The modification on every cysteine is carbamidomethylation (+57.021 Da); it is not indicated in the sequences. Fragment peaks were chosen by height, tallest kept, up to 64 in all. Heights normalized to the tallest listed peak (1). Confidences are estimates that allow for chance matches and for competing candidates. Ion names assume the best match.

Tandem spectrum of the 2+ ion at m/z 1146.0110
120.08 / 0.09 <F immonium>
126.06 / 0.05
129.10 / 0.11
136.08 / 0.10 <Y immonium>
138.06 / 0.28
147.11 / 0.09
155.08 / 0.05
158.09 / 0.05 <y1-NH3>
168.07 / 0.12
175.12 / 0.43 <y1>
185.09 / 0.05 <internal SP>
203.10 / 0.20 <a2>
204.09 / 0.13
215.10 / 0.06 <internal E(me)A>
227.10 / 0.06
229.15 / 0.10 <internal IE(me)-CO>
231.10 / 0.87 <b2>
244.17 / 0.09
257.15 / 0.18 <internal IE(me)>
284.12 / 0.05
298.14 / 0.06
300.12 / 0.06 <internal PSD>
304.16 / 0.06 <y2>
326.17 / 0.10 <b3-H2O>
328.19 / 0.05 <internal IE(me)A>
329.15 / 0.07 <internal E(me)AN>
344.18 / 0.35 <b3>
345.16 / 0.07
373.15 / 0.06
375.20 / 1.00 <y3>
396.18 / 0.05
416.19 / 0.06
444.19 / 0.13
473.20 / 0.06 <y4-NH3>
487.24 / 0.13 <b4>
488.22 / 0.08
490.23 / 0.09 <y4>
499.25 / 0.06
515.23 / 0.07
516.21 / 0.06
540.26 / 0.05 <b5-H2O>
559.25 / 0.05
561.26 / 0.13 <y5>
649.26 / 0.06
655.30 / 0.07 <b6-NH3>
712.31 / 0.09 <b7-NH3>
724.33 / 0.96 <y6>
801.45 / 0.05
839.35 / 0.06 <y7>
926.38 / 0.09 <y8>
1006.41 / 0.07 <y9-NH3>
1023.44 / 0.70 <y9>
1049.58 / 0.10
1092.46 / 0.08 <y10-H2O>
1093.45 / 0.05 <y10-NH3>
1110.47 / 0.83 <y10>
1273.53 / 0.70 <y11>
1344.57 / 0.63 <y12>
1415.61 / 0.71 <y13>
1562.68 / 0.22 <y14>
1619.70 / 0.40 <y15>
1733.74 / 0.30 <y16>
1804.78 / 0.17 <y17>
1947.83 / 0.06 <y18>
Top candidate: TEIE(me)ANGFAAYSPSDYADAER (probable)
Monoisotopic mass: 2290.0026 Da
Intensity explained: 84%
Bonds covered: 19 of 20
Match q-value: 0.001
From protein: Treponemal membrane protein, putative (TDE_2432, Q73JI6)
Protein's organism: Treponema denticola
Neutral mass: 2290.007 Da

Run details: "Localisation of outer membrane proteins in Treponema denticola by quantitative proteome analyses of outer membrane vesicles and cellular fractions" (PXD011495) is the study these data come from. The sample was taken from Treponema denticola ATCC 35405. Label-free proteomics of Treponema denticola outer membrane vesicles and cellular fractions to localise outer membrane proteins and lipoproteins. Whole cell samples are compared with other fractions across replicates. The sample: strain: ATCC 35405. The protein sample was treated with trypsin for digestion. How were the spectra acquired? On Q Exactive, using HCD.